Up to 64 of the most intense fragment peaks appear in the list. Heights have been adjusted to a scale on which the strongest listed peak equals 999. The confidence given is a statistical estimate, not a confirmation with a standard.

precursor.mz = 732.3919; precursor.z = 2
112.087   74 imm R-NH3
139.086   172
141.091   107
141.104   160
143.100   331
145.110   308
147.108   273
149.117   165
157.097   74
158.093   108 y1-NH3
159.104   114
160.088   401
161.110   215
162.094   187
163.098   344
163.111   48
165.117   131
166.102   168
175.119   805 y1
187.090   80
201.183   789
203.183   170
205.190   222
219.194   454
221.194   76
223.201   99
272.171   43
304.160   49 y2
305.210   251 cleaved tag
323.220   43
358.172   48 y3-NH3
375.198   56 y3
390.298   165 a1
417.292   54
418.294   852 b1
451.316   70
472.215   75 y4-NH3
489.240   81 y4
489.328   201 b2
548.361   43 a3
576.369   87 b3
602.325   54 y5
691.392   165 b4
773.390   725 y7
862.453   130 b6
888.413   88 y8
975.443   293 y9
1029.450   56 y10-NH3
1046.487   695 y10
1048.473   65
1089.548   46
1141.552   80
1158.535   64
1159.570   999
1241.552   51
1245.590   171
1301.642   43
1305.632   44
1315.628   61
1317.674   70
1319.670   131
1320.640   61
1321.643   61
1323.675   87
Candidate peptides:
- (itraq8)-LASDGNINAER | 99%
Mods: an iTRAQ 8-plex tag on the N-terminus
Theoretical neutral mass: 1462.7683 Da
Precursor mass error: +0.7 ppm
Explained intensity: 41%
Backbone bonds with an ion: 9 of 10
Observed mass: 1462.769 Da
Order not fixed by the main ion series: G5-N6

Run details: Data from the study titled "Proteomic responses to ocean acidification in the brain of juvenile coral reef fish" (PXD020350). Origin (species): Acanthochromis polyacanthus. Sample conditions: material: whole brain; time: juvenile, 5 weeks old; extract: protein, tryptic peptides, SCX fractionated; mixed channels: control and elevated CO2 (short-term, long-term, inter-generational) for sensitive and tolerant parental phenotypes. The proteins were cleaved with trypsin. The spectra were recorded on Q Exactive HF.